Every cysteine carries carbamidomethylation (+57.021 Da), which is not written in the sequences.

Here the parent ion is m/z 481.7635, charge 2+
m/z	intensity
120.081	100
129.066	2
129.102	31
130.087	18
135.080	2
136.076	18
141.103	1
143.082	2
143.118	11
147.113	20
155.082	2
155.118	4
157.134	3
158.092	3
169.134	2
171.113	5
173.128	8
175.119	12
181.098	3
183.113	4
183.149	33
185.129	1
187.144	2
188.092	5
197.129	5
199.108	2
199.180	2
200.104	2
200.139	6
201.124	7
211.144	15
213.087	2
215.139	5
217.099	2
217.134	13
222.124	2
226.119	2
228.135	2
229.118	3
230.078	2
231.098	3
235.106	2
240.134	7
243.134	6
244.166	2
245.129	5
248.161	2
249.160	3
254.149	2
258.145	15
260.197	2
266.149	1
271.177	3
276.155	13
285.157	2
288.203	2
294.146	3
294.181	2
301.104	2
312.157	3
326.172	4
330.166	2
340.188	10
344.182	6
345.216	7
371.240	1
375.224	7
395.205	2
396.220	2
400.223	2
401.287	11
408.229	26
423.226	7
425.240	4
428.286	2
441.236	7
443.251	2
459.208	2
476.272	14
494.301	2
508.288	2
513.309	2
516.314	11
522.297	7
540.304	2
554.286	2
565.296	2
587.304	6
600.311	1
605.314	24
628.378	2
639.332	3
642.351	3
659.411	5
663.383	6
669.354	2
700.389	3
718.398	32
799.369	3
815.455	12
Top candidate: FPLETVEK (confident, 99%)
Chemical formula: C45H71N9O14
Theoretical neutral mass: 961.5120 Da
Matched intensity: 67%
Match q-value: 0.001
Observed mass: 961.512 Da
Peak identities: 120.081 = immonium F, 183.149 = int PL-CO, 718.398 = y6, 129.102 = y1-H2O, 408.229 = y7++, 605.314 = y5, 147.113 = y1, 130.087 = y1-NH3, 211.144 = int PL, 258.145 = y2-H2O, 476.272 = y4, 276.155 = y2, 217.134 = a2, 815.455 = y7, 340.188 = int PLE, 173.128 = int TV-CO, 441.236 = int PLET, 201.124 = int TV, 375.224 = y3, 243.134 = int LE, 344.182 = int LET, 587.304 = y5-H2O, 245.129 = b2, 215.139 = int LE-CO, 326.172 = int LET-H2O, 183.113 = int TV-H2O, 312.157 = int ETV-H2O, 700.389 = y6-H2O, 231.098 = int ET, 229.118 = int VE, 459.208 = int ETVE, 540.304 = int PLETV, 443.251 = int LETV, 213.087 = int ET-H2O, 330.166 = int ETV

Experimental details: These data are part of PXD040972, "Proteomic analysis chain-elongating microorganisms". Conditions of this sample: organism: Clostridium kluyveri-dominated enrichment culture; material: cell pellet; medium: mineral medium. Enzyme used for proteolysis: trypsin. Instrument = Q Exactive; fragmentation = HCD.